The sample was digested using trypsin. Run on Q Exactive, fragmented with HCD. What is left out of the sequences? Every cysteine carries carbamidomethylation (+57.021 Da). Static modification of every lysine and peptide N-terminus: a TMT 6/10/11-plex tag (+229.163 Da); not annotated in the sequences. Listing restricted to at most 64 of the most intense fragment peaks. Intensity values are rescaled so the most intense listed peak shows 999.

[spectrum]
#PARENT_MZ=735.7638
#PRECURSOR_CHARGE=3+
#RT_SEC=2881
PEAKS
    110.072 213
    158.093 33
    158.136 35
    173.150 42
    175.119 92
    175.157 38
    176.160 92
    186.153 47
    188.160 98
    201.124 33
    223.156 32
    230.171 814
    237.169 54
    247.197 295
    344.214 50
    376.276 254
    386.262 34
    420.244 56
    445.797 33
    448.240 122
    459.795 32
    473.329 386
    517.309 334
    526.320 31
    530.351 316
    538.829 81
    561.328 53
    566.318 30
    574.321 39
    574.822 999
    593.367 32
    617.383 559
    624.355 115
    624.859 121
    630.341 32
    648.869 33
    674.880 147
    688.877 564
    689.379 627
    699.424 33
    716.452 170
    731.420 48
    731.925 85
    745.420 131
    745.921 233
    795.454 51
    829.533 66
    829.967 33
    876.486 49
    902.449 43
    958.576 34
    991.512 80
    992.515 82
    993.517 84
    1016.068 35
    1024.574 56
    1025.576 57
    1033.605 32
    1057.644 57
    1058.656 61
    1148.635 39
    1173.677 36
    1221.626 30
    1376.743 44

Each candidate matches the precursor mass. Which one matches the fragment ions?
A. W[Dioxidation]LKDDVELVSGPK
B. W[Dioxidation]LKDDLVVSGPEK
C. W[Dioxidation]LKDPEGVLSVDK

A. How many b and y ions does each candidate match? 20 for A, 9 for B and 6 for C.

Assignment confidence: 0.90
Peaks accounted for:
- intact tag, 230.171
- y(2)²⁺, 237.169
- y(1), 376.276
- a(1), 420.244
- b(1), 448.240
- b(3)²⁺, 459.795
- y(2), 473.329
- b(4)²⁺, 517.309
- y(3), 530.351
- b(2), 561.328
- b(5)²⁺, 574.822
- y(4), 617.383
- b(6)²⁺, 624.355
- b(6)²⁺ 13C, 624.859
- b(7)²⁺, 688.877
- b(7)²⁺ 13C, 689.379
- y(5)-NH3, 699.424
- y(5), 716.452
- b(8)²⁺, 745.420
- b(8)²⁺ 13C, 745.921
- y(6), 829.533
- y(7), 958.576
- b(4), 1033.605
- y(8), 1057.644
- y(8) 13C, 1058.656
- b(5), 1148.635
- b(7), 1376.743